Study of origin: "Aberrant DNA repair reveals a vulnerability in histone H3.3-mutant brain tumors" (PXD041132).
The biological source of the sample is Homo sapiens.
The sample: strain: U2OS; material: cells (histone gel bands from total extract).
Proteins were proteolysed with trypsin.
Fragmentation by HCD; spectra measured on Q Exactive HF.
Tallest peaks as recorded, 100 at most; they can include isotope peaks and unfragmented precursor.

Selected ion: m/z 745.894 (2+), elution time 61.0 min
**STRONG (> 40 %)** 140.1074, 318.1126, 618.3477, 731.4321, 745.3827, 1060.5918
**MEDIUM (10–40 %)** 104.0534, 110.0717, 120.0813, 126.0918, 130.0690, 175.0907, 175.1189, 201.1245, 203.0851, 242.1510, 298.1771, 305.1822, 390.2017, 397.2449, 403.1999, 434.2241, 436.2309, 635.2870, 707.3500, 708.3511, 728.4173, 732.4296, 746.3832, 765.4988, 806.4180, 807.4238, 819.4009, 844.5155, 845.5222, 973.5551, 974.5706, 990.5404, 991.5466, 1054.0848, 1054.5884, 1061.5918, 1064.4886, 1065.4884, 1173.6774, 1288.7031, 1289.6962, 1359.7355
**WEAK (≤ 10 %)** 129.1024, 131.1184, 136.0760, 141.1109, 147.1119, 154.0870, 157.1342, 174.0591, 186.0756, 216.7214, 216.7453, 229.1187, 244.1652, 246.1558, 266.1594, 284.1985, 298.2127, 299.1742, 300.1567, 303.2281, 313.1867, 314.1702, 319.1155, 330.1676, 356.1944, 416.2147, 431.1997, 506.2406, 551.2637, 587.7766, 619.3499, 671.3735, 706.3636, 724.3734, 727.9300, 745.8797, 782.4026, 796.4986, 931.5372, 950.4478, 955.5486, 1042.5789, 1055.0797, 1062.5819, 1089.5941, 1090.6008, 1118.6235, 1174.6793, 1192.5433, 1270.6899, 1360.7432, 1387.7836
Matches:
- MADLSELLK[Propionyl]EGTK: 90%
Modifications: propionylation on K9 | Formula: C64H111N15O23S | Share of listed intensity explained: 50% | Bond coverage: 11 of 12 | Protein: Heme oxygenase 2 (HMOX2, P30519) | Position in protein: 30-42 | Taxon: Homo sapiens | Neutral mass: 1489.773 Da
Marked peaks: 147.11 -> y(1) | 305.18 -> y(3) | 434.22 -> y(4) | 618.35 -> y(5) | 731.43 -> y(6) | 844.52 -> y(7) | 973.56 -> y(8) | 1060.59 -> y(9) | 1173.68 -> y(10) | 1288.70 -> y(11) | 1359.74 -> y(12) | 203.09 -> b(2) | 318.11 -> b(3) | 431.20 -> b(4) | 129.10 -> y(1)-H2O | 416.21 -> y(4)-H2O | 955.55 -> y(8)-H2O | 1042.58 -> y(9)-H2O | 1270.69 -> y(11)-H2O | 671.37 -> y(12)-H2O^2+ | 175.09 -> a(2) | 403.20 -> a(4) | 201.12 -> internal LS | 229.12 -> internal DL | 298.21 -> internal LK[Propionyl] | 300.16 -> internal ADL | 314.17 -> internal K[Propionyl]E | 330.17 -> internal LSE | 104.05 -> immonium M | 319.12 -> b(3) isotope | 619.35 -> y(5) isotope | 732.43 -> y(6) isotope | 845.52 -> y(7) isotope | 1061.59 -> y(9) isotope | 1174.68 -> y(10) isotope | 1289.70 -> y(11) isotope | 1360.74 -> y(12) isotope